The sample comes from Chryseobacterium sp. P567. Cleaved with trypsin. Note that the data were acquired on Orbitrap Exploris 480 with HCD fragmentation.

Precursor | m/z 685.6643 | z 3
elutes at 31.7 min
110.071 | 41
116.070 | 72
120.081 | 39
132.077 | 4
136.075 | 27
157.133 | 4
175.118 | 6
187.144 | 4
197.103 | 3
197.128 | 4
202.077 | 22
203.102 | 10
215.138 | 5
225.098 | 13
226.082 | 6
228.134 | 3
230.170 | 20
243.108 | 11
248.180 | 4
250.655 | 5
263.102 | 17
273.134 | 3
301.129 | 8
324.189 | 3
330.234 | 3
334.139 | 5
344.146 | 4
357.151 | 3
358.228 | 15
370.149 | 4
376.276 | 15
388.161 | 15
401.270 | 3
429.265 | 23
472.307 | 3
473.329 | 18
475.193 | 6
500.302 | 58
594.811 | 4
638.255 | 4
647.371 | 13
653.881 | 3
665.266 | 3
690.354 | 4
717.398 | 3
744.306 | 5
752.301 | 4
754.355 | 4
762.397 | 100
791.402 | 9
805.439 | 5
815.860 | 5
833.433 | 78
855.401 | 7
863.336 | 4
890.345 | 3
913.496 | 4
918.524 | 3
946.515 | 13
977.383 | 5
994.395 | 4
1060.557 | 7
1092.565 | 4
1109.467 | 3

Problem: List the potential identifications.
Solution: [TMT6plex]-QAAFDAINQNYSHYSP, 0.99

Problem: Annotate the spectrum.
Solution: 110.07 (imm(H)); 116.07 (y1); 120.08 (imm(F)); 136.08 (imm(Y)); 197.10 (int SH-CO); 203.10 (y2); 225.10 (int SH); 228.13 (int IN); 230.17 (intact tag); 243.11 (y4-H2O²⁺); 263.10 (int FD); 273.13 (int HY-CO); 301.13 (int HY); 330.23 (a1); 334.14 (int AFD); 357.15 (int NQN); 358.23 (b1); 370.15 (int YSH-H2O); 388.16 (int YSH); 401.27 (a2); 429.27 (b2); 472.31 (a3); 475.19 (int SHYS); 500.30 (b3); 647.37 (b4); 762.40 (b5); 805.44 (a6); 833.43 (b6); 918.52 (a7); 946.52 (b7); 1060.56 (b8); 1109.47 (y9)

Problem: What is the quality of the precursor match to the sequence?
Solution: Compared with the calculated m/z (685.6638), the error amounts to +0.7 ppm.

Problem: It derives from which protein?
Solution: Aminotransferase (AOB46_10510, A0A0N0ZWT2, Chryseobacterium indologenes), residues 51 to 66 (other genes whose proteins hold it: 4).

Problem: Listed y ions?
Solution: y1, y2 and y9.